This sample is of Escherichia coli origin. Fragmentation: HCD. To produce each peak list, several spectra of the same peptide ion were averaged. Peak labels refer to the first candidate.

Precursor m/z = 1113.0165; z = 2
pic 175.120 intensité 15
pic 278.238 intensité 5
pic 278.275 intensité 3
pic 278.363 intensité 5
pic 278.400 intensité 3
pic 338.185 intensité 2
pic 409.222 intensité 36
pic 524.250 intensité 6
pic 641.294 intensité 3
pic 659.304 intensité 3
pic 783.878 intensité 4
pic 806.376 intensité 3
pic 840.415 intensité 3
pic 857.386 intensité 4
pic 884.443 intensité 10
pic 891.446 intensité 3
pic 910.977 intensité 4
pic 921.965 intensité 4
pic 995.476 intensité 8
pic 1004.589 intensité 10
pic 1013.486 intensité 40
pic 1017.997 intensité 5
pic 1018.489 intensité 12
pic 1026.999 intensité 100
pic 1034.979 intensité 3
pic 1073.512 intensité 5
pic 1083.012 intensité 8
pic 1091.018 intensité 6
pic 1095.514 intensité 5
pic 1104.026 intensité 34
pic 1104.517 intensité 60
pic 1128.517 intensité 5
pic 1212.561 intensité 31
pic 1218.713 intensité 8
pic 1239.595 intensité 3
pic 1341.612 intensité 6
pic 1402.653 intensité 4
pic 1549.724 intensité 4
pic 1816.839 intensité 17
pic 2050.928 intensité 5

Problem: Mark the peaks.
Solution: 175.120 [y1], 338.185 [y2], 409.222 [y3], 524.250 [y4], 884.443 [y7], 1013.486 [y8], 1128.517 [y9], 783.878 [y12++], 840.415 [y13++], 1026.999 [y17++], 659.304 [b7], 806.376 [b8], 1212.561 [b11], 1341.612 [b12], 1816.839 [b16], 2050.928 [b18], 995.476 [y8-H2O], 1239.595 [y10-NH3], 1402.653 [y11-NH3], 1549.724 [y12-NH3], 1017.997 [y17-H2O++], 1018.489 [y17-NH3++], 641.294 [b7-H2O], 1104.026 [parent-H2O++], 1104.517 [parent-NH3++]

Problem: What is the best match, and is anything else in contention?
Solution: GDSGQTLFYKDEGFRDAYR, probability 99%